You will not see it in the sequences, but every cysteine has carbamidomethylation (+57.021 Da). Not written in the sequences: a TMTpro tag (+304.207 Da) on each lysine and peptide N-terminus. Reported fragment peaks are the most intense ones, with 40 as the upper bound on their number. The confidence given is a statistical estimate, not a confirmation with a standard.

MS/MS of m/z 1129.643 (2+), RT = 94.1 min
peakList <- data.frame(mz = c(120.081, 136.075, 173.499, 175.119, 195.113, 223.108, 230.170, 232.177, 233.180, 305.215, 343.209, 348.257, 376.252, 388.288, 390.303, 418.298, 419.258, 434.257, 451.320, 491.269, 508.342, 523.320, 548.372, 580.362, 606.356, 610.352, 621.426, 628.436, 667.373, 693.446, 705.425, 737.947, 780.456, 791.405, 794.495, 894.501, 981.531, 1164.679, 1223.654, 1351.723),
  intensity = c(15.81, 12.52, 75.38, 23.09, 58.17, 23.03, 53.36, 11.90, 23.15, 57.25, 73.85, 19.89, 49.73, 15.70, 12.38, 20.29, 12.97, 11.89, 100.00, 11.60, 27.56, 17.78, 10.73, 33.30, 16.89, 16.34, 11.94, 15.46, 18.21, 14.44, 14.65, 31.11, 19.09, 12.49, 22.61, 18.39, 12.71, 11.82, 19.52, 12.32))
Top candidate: AFSGLNSLEQLTLEK
Assignment confidence: 99%
Competing matches: none
Mods: only the fixed ones | Formula: C89[13C]14H170N20[15N]4O31 | Calculated mass: 2257.2815 Da | Matched intensity: 44% | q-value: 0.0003 | Protein's organism: Rattus norvegicus | Stretches of unproven order: none
Annotated peaks:
y1 +K: 451.320
y2 +E: 580.362
y3 +L: 693.446
y4 +T: 794.495
y7 +EQL: 1164.679
b1 +A: 376.252
b2 +F: 523.320
b3 +S: 610.352
b4 +G: 667.373
b5 +L: 780.456
b6 +N: 894.501
b7 +S: 981.531
b9 +LE: 1223.654
b10 +Q: 1351.723
a1: 348.257
imm(F): 120.081
cleaved tag: 305.215

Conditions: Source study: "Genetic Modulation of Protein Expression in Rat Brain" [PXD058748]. Origin (species): Rattus norvegicus. Experimental condition: material: whole brain. Protease: trypsin. Mass spectrometer Orbitrap Fusion, fragmentation HCD.